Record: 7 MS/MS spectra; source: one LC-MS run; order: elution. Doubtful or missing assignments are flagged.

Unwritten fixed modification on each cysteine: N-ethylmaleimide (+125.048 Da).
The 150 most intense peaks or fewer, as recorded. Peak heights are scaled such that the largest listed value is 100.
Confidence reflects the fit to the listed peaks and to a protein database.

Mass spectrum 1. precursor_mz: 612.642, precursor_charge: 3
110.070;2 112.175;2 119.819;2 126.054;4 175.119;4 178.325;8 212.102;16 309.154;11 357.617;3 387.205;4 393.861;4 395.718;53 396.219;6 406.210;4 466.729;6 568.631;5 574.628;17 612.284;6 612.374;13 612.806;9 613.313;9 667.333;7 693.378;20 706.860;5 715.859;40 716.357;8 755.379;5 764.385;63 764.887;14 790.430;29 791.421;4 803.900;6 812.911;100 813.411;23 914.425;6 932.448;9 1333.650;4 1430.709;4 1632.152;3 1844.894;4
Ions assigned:
- H immonium, 110.07
- y1, 175.12
- b3, 212.10
- b4, 309.15
- y7-NH3++, 387.21
- y7++, 395.72
- y7++ iso1, 396.22
- b5, 406.21
- y18+++, 574.63
- y14++, 667.33
- y6, 693.38
- y15-H2O++, 706.86
- y15++, 715.86
- y15++ iso1, 716.36
- y16-H2O++, 755.38
- y16++, 764.39
- y16++ iso1, 764.89
- y7, 790.43
- y17-H2O++, 803.90
- y17++, 812.91
- y17++ iso1, 813.41
- y14, 1333.65
- y15, 1430.71
Best candidate: GGPPPPPTGGSGSPPINGHR (probable)
Molecular formula: C79H122N26O25; Source protein: FGENESH: predicted gene_6.66 protein (FGENESH: predicted gene_6.66, A0A0K3CEE3); Protein's organism: Rhodotorula toruloides; Neutral mass: 1834.904 Da

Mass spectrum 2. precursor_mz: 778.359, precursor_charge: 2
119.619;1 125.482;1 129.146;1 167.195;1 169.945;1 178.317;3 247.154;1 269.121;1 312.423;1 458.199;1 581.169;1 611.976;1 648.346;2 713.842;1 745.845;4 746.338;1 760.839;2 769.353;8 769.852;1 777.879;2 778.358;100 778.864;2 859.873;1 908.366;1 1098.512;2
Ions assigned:
- b2-NH3, 269.12
- b4, 458.20
- y6, 648.35
- y13++, 713.84
- prec-H2O++, 769.35
- prec-H2O++ iso1, 769.85
- prec++, 778.36
- prec++ iso1, 778.86
- b8, 908.37
- y10, 1098.51
Best candidate: ERGDETGYPFTAGR (uncertain)
Neutral mass: 1554.703 Da

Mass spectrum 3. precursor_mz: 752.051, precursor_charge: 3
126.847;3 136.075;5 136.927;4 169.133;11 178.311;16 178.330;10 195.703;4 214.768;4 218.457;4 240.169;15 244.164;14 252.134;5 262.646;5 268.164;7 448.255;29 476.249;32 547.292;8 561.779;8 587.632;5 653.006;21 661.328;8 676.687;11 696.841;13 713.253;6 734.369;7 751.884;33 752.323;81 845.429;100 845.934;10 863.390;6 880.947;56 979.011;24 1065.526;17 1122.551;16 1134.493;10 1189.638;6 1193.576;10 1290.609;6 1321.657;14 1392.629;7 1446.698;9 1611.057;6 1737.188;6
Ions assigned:
- y2, 244.16
- APV internal, 268.16
- b5-H2O, 476.25
- b6-H2O, 547.29
- y12++, 561.78
- y22+++, 653.01
- y15++, 661.33
- y23+++, 676.69
- y16++, 696.84
- y19++, 845.43
- y19++ iso1, 845.93
- y20++, 880.95
- y22++, 979.01
- y11, 1065.53
- y12, 1122.55
- y13, 1193.58
- y15, 1321.66
Best candidate: EPAPVAPTVAGAAGPEAHSSAAAPK (probable)
Molecular formula: C98H156N28O33; Neutral mass: 2253.131 Da

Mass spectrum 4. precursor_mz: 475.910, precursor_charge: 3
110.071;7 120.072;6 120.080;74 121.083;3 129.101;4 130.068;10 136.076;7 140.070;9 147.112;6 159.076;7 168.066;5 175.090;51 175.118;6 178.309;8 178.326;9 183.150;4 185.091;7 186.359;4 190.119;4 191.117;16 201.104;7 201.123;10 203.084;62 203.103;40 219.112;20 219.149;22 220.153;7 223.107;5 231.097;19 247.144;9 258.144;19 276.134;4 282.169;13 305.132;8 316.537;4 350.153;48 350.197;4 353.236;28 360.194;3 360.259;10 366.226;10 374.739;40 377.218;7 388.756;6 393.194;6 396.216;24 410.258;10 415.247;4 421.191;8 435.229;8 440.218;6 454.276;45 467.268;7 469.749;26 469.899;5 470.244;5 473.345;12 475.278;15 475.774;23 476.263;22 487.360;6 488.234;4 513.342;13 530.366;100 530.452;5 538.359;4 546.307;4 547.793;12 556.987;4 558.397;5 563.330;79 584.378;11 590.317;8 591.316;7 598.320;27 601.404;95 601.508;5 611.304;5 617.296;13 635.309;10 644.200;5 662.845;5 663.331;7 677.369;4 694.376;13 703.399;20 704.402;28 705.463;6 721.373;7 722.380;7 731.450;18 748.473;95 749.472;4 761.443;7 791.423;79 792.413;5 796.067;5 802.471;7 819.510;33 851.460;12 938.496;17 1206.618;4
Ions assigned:
- F immonium, 120.08
- F immonium iso1, 121.08
- y1-H2O, 129.10
- Y immonium, 136.08
- y1, 147.11
- a2, 203.10
- b2, 231.10
- TGV internal, 258.14
- y4++, 282.17
- y6++, 396.22
- y7++, 469.75
- b5, 488.23
- y4-NH3, 546.31
- y9++, 547.79
- y4, 563.33
- y10++, 598.32
- b6-H2O, 617.30
- b6, 635.31
- y11++, 662.85
- y5, 694.38
- y6, 791.42
- y7, 938.50
Best candidate: TETGVFPMPYRK (secure)
Molecular formula: C65H100N16O18S; Neutral mass: 1424.708 Da

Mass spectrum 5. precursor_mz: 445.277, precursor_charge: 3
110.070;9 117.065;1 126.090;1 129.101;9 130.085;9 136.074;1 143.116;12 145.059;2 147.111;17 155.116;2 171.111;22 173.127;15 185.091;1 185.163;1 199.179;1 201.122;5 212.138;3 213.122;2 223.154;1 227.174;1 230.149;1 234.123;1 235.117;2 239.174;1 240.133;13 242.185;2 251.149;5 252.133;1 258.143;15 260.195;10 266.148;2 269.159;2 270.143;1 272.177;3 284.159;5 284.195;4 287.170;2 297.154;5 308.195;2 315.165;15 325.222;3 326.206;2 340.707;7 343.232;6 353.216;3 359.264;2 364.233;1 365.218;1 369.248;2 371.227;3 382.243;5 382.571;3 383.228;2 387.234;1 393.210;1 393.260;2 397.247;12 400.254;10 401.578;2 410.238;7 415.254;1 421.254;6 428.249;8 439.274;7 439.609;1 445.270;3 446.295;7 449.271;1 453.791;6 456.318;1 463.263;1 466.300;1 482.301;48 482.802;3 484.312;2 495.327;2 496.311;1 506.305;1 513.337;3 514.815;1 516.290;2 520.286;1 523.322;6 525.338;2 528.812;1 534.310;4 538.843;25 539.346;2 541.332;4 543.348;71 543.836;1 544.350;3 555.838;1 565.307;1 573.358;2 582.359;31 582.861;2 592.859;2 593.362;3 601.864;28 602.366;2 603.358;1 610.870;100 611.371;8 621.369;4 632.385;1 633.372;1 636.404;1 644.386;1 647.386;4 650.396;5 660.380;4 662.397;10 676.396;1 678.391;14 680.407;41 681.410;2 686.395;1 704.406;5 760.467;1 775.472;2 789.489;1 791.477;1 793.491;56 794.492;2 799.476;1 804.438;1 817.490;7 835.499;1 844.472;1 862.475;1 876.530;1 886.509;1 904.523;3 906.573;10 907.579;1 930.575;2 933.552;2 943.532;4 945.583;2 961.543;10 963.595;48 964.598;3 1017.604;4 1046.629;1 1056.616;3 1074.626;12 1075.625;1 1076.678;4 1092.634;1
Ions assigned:
- H immonium, 110.07
- GS-CO internal, 117.07
- y1-H2O, 129.10
- y1-NH3, 130.09
- a2, 143.12
- GS internal, 145.06
- y1, 147.11
- b2, 171.11
- SL-CO internal, 173.13
- PS internal, 185.09
- IL-CO internal, 199.18
- SL internal, 201.12
- LH-CO internal, 223.15
- IL internal, 227.17
- a3, 230.15
- HP internal, 235.12
- b3-H2O, 240.13
- y2-H2O, 242.19
- LH internal, 251.15
- b3, 258.14
- y2, 260.20
- PSV-H2O internal, 266.15
- y5++, 272.18
- PSV internal, 284.16
- LGI internal, 284.20
- GSLG internal, 315.17
- y6++, 340.71
- a4, 343.23
- b4-H2O, 353.22
- y3, 359.26
- ILH internal, 364.23
- b4, 371.23
- b8-H2O++, 387.23
- y7++, 397.25
- a5, 400.25
- b5-H2O, 410.24
- GILH internal, 421.25
- b5, 428.25
- prec-H2O+++, 439.27
- prec-H2O+++ iso1, 439.61
- y8++, 453.79
- y9++, 482.30
- y9++ iso1, 482.80
- a6, 513.34
- b6-H2O, 523.32
- y5-H2O, 525.34
- b11-H2O++, 528.81
- y10++, 538.84
- y10++ iso1, 539.35
- b6, 541.33
- y5, 543.35
- y5 iso1, 544.35
- y11-H2O++, 573.36
- y11++, 582.36
- y11++ iso1, 582.86
- y12-H2O++, 601.86
- y12-H2O++ iso1, 602.37
- y12++, 610.87
- y12++ iso1, 611.37
- b7-H2O, 636.40
- y6-H2O, 662.40
- y6, 680.41
- y6 iso1, 681.41
- y7-H2O, 775.47
- b8, 791.48
- y7, 793.49
- y7 iso1, 794.49
- y8, 906.57
- y8 iso1, 907.58
- y9-H2O, 945.58
- y9, 963.60
- y9 iso1, 964.60
- a11, 1046.63
- b11-H2O, 1056.62
- b11, 1074.63
- b11 iso1, 1075.63
- y10, 1076.68
Best candidate: IGSLGILHPSVLK (secure)
Molecular formula: C62H108N16O16; Neutral mass: 1332.809 Da

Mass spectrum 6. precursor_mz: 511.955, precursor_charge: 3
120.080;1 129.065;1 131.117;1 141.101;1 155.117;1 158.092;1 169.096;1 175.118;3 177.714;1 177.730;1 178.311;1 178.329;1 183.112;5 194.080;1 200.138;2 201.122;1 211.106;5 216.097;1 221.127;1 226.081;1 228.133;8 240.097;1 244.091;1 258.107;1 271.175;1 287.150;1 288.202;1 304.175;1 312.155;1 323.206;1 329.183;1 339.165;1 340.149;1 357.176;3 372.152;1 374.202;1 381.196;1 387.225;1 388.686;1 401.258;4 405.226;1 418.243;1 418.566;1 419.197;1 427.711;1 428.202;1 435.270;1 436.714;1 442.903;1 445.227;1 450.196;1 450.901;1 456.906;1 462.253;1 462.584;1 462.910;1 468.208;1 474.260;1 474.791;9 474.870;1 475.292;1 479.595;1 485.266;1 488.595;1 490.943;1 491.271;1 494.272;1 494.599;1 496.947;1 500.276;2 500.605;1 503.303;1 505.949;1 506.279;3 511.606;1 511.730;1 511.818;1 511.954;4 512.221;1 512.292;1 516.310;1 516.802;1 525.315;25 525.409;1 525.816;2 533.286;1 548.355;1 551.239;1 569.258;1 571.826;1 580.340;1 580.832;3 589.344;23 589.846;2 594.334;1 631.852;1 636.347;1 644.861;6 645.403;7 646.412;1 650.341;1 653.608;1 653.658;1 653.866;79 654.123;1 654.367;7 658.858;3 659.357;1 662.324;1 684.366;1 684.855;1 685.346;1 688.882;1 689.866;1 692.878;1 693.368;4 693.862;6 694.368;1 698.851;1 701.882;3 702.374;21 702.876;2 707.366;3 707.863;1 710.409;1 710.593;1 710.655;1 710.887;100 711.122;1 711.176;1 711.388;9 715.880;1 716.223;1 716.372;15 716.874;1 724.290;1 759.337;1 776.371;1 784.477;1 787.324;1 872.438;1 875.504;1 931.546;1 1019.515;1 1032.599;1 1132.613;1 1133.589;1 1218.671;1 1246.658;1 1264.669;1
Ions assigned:
- F immonium, 120.08
- y1-NH3, 158.09
- y1, 175.12
- a2, 200.14
- b2-NH3, 211.11
- NE-CO internal, 216.10
- NE-H2O internal, 226.08
- b2, 228.13
- EQ-H2O internal, 240.10
- NE internal, 244.09
- EQ internal, 258.11
- y2-NH3, 271.18
- y2, 288.20
- FR internal, 304.18
- y5++, 323.21
- a3, 329.18
- b3-H2O, 339.17
- b3-NH3, 340.15
- b3, 357.18
- NEQ internal, 372.15
- y6++, 401.26
- TFR internal, 405.23
- y3-NH3, 418.24
- y3, 435.27
- b7-NH3++, 436.71
- b7++, 445.23
- b4-NH3, 468.21
- y11+++, 474.26
- y7++, 474.79
- y7++ iso1, 475.29
- prec-H2O+++, 505.95
- prec-NH3+++, 506.28
- prec+++, 511.95
- prec+++ iso1, 512.29
- y8-H2O++, 516.31
- y8-NH3++, 516.80
- y8++, 525.32
- y8++ iso1, 525.82
- y4, 548.36
- b5-NH3, 569.26
- y9-H2O++, 580.34
- y9-NH3++, 580.83
- y9++, 589.34
- y9++ iso1, 589.85
- y10-H2O++, 644.86
- y5, 645.40
- y5 iso1, 646.41
- y10++, 653.87
- y10++ iso1, 654.37
- y11-H2O++, 701.88
- y11-NH3++, 702.37
- y11-NH3++ iso1, 702.88
- y11++, 710.89
- y11++ iso1, 711.39
- y6-NH3, 784.48
- y7-NH3, 931.55
- y8-NH3, 1032.60
- b10, 1246.66
Best candidate: LNEQTFRPLFLR (secure)
Molecular formula: C71H112N20O18; Neutral mass: 1532.843 Da

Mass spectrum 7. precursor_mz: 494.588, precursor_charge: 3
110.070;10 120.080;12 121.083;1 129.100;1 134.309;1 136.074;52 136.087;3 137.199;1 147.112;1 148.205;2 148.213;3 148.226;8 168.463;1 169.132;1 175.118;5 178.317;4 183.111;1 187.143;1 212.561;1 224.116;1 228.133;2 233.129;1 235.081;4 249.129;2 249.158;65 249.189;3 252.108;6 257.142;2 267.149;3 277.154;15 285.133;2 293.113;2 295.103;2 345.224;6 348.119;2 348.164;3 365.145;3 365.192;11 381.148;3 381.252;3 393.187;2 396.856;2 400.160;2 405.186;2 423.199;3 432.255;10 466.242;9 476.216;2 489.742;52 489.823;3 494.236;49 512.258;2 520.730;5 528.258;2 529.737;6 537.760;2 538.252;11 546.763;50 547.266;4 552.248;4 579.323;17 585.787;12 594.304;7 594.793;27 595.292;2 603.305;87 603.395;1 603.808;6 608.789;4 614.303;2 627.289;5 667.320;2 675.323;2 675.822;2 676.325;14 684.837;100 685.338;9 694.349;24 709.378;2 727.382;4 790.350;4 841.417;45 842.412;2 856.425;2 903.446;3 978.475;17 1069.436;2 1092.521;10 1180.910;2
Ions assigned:
- H immonium, 110.07
- F immonium, 120.08
- F immonium iso1, 121.08
- Y immonium, 136.07
- y1, 175.12
- IN internal, 228.13
- a2, 249.16
- NH internal, 252.11
- b2, 277.15
- HF internal, 285.13
- y3, 345.22
- INH internal, 365.19
- HFD internal, 400.16
- y4, 432.26
- y8++, 489.74
- INHF internal, 512.26
- YINH internal, 528.26
- y9-H2O++, 537.76
- y9-NH3++, 538.25
- y9++, 546.76
- y9++ iso1, 547.27
- y5, 579.32
- y10-H2O++, 594.30
- y10-NH3++, 594.79
- y10-NH3++ iso1, 595.29
- y10++, 603.31
- y10++ iso1, 603.81
- y11-NH3++, 676.33
- y11++, 684.84
- y11++ iso1, 685.34
- y6, 694.35
- y7, 841.42
- y8, 978.48
- y9, 1092.52
Best candidate: LYINHFDFSGLR (secure)
Molecular formula: C70H100N18O18; Neutral mass: 1480.742 Da

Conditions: Species listed for the study: Yarrowia lipolytica and Rhodotorula toruloides. Sample details: strain: IFO0880; material: cells; method: label-free data-dependent acquisition, Orbitrap Fusion Lumos. Protein digestion was performed with trypsin. Fragmentation = HCD.